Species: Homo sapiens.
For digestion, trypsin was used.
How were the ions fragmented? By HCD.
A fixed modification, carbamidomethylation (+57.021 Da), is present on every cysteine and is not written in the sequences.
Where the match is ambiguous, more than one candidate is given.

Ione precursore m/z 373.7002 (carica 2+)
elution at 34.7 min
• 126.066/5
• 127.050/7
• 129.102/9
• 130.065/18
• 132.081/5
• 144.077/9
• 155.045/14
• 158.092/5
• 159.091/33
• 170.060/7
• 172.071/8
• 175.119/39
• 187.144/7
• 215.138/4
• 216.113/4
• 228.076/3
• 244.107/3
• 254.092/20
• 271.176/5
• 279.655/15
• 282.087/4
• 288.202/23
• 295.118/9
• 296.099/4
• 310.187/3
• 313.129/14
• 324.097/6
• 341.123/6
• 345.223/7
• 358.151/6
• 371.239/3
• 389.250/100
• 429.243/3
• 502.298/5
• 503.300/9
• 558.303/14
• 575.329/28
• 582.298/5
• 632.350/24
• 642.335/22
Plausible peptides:
#1 NGWTLR, probability 99%
Precursor error: -1.7 ppm
Cleavages seen: 5 of 5
From protein: Oxysterol-binding protein 1 (OSBP, P22059)
Protein positions: 535-540
Organism: Homo sapiens
Residues the ladder does not order: none
Assignments:
y(1) 175.12
y(2) 288.20
y(3) 389.25
y(4) 575.33
y(5) 632.35
b(2) 172.07
b(3) 358.15
y(1)-NH3 158.09
y(2)-NH3 271.18
y(3)-H2O 371.24
y(4)-NH3 558.30
y(4)-NH3++ 279.66
b(2)-NH3 155.05
b(3)-NH3 341.12
a(2) 144.08
int(TL-CO) 187.14
int(TL) 215.14
int(GW-CO) 216.11
int(GW) 244.11
W immonium 159.09